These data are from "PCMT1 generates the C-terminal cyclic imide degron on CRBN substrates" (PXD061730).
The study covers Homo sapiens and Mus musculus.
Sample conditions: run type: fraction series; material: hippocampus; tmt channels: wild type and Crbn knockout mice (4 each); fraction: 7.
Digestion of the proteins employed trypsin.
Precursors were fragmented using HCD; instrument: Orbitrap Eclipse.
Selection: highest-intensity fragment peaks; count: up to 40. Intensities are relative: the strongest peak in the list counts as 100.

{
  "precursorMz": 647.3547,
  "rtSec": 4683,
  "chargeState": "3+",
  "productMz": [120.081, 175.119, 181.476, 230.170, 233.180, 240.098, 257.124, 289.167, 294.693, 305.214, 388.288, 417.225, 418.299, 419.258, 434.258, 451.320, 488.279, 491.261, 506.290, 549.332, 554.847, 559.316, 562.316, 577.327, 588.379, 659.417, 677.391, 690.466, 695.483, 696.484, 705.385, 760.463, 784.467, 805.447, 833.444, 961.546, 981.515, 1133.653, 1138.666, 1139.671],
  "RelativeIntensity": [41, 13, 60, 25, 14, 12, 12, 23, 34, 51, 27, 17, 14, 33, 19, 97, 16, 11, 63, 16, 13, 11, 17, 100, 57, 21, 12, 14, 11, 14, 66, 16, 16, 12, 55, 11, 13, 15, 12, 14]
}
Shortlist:
1) [+304.2071]-NSAQQFAETAHK[+304.2071], 0.99
Chemical formula: C72[13C]14H136N20[15N]4O26; Monoisotopic mass: 1939.0409 Da; Share of listed intensity explained: 65%; Cleavages seen: 9 of 11; Observed mass: 1939.042 Da; Order taken from the database: F6-E8
Fragment annotation:
  577.327 b3
  451.320 y1
  705.385 b4
  506.290 b2
  588.379 y2
  833.444 b5
  305.214 tag ion
  120.081 immonium F
  294.693 y2²⁺
  419.258 b1
  659.417 y3
  760.463 y4
  549.332 a3
  488.279 b2-H2O
  257.124 QQ internal
  677.391 a4
  805.447 a5
  559.316 b3-H2O